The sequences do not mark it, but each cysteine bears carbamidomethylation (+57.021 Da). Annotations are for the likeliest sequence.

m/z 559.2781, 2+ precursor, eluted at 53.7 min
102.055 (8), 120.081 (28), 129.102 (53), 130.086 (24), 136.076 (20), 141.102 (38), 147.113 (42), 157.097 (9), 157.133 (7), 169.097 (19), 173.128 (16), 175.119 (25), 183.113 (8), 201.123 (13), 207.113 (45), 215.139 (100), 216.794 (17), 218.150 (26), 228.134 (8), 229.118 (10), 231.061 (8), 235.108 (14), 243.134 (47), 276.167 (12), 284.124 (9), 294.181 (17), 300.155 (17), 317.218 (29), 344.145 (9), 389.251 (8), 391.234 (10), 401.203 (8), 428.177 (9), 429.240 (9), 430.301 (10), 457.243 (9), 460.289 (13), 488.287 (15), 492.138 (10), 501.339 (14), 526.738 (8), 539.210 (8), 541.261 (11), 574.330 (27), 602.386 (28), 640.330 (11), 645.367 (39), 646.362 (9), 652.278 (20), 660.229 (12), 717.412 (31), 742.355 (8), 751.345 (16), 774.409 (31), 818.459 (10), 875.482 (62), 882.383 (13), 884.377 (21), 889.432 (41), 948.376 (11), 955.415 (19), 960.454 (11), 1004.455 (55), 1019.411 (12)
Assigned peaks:
- y9, 1004.455
- y8, 889.432
- y6, 645.367
- y7, 774.409
- y5, 574.330
- y1, 175.119
- a2, 201.123
- y4, 460.289
- y2, 276.167
- b2, 229.118
- b3, 344.145
- imm E, 102.055
- y3, 389.251
Suggested sequence: LN(deam)DEANALTR - confident
Modified residues: deamidation on N2
Calculated mass: 1116.5411 Da
Explained intensity: 22%
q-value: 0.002
Neutral mass: 1116.542 Da

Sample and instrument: Digestion was done with trypsin.